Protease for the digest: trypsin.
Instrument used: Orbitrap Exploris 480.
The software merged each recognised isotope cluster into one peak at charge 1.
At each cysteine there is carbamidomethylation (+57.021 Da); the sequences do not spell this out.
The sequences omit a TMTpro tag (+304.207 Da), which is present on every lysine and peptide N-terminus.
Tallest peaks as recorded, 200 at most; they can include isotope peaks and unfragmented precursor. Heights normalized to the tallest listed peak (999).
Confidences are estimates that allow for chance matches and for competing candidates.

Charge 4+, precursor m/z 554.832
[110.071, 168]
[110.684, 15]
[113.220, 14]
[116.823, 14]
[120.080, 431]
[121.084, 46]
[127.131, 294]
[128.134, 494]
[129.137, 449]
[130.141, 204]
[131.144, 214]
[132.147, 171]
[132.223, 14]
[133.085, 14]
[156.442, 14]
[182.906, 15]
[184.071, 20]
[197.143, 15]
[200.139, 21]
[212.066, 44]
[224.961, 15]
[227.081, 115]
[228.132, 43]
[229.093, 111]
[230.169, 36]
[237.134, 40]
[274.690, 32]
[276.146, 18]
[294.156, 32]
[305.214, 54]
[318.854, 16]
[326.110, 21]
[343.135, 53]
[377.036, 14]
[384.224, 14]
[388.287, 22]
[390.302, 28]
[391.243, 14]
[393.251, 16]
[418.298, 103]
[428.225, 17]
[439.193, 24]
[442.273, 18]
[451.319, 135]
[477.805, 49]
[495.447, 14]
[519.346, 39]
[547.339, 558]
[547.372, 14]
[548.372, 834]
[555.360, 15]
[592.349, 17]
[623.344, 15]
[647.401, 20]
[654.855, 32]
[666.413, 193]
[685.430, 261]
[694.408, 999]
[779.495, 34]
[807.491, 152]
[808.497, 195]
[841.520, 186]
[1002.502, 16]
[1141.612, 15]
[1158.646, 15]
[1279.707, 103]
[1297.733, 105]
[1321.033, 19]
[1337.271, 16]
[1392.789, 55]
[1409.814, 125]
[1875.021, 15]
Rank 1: LEFIINNNIGVHPK (0.99)
Modifications: only the fixed ones
Elemental formula: C90[13C]14H168N22[15N]4O26
Calculated monoisotopic mass: 2215.2974 Da
Intensity explained: 87%
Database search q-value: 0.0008
Order not fixed by the main ion series: I5-N8, G10-V11
Peaks accounted for: imm(H) 110.071; imm(F) 120.080; imm(F) 13C 121.084; reporter ion 127.131; reporter ion 128.134; reporter ion 129.137; reporter ion 130.141; reporter ion 131.144; reporter ion 132.147; IN-CO internal 200.139; IN internal 228.132; NN internal 229.093; VH internal 237.134; y2^2 274.690; GVH internal 294.156; tag ion 305.214; NNN internal 343.135; NIGV internal 384.224; a1 390.302; b1 418.298; y1 451.319; y6^2 477.805; a2 519.346; b2 547.339; y2 548.372; a3 666.413; y3 685.430; b3 694.408; a4 779.495; b4 807.491; y5 841.520; y9-NH3 1279.707; y10-NH3 1392.789; y10 1409.814